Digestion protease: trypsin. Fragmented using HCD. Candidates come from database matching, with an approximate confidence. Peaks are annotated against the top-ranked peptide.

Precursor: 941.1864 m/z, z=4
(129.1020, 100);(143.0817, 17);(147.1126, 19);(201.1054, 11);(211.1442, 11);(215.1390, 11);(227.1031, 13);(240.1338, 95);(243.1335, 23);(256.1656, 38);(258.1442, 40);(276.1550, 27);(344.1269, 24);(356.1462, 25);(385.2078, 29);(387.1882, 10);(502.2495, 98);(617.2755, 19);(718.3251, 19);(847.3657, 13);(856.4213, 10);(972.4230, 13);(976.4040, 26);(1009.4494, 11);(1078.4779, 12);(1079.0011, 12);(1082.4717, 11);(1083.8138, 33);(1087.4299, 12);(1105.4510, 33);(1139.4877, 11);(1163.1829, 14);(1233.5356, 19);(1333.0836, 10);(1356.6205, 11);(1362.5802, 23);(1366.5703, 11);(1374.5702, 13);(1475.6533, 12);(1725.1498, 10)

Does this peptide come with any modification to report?
None to report.

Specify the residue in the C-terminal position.
K = lysine.

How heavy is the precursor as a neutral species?
3760.716 Da = 4 × (m/z − 1.00728).

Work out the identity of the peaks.
y1 = 147.1126 | y2 = 276.1550 | y4 = 502.2495 | y6 = 718.3251 | y7 = 847.3657 | y8 = 976.4040 | y9 = 1105.4510 | y10 = 1233.5356 | y10^2 = 617.2755 | y11 = 1362.5802 | y27^3 = 1083.8138 | b2 = 143.0817 | b3 = 256.1656 | b4 = 385.2078 | b8 = 856.4213 | b12 = 1356.6205 | y1-H2O = 129.1020 | y2-H2O = 258.1442 | y3-H2O = 387.1882 | y9-H2O = 1087.4299 | internal LE-CO = 215.1390 | internal EP = 227.1031 | internal LE = 243.1335 | internal PMD = 344.1269 | internal EPE = 356.1462

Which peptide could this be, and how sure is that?
AALEKPMDLEEEKKQNDGEMLEKEEESEPEEK
P(correct): 99%

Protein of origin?
Calmegin (CLGN, O14967), residues 528 to 559.

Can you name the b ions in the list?
b2, b3, b4, b8 and b12.

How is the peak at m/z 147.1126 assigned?
m/z 147.1126 is labelled y1, which refers to the last residue (K), charge 1+.

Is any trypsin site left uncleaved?
The number of missed sites is 3: after K13, K14 and K23.